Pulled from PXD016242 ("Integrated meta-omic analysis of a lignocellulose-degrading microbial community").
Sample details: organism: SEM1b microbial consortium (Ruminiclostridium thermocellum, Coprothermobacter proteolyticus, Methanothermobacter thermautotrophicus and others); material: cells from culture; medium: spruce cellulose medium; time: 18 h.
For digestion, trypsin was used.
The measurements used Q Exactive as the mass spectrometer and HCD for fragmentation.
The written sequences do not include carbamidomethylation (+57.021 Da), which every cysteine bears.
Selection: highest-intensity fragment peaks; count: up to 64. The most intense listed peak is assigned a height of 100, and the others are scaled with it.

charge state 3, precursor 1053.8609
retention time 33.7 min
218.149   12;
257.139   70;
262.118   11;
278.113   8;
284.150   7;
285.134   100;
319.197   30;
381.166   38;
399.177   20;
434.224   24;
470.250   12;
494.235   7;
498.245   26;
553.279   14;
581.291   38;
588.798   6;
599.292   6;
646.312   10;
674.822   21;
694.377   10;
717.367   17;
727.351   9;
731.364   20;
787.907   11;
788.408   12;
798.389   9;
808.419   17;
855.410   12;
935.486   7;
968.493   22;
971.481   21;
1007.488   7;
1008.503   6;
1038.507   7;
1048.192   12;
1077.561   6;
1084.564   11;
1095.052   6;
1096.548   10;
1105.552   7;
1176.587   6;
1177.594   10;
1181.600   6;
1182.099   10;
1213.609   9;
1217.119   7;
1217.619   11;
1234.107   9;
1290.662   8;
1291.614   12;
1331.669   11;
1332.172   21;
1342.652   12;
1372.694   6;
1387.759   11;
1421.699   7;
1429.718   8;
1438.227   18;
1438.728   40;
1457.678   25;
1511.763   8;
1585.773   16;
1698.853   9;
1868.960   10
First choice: HFNVTQAGIHADGLLKDEEIYNIFDTAK
Posterior probability: 99%
PTMs: none
Chemical formula: C142H215N37O45
Theoretical neutral mass: 3158.5673 Da
Explained intensity: 90%
Protein match: Pyruvate carboxyltransferase (Cthe_3157, A3DK73)
Observed mass: 3158.561 Da
Fragment annotation: 218.15 y2+, 257.14 a2+, 262.12 int(FN), 278.11 int(YN), 285.13 b2+, 319.20 y3+, 381.17 b3-H2O+, 399.18 b3+, 434.22 y4+, 470.25 a4+, 498.25 b4+, 553.28 b10++, 581.29 y5+, 588.80 b11++, 599.29 b5+, 646.31 b12++, 674.82 b13++, 694.38 y6+, 727.35 b6+, 731.36 b14++, 787.91 b15++, 788.41 b15++ M+1, 798.39 b7+, 808.42 y7+, 855.41 b8+, 968.49 b9+, 971.48 y8+, 1038.51 b19++, 1048.19 parent-NH3+++, 1077.56 a10+, 1084.56 y9+, 1095.05 b20++, 1096.55 y19++, 1105.55 b10+, 1176.59 b11+, 1181.60 y21++, 1182.10 y21++ M+1, 1213.61 y10+, 1217.12 y22++, 1217.62 y22++ M+1, 1291.61 b12+, 1331.67 y24++, 1332.17 y24++ M+1, 1342.65 y11+, 1372.69 y25-NH3++, 1429.72 y26-NH3++, 1438.23 y26++, 1438.73 y26++ M+1, 1457.68 y12+, 1511.76 y27++, 1585.77 y13+, 1698.85 y14+, 1868.96 y16+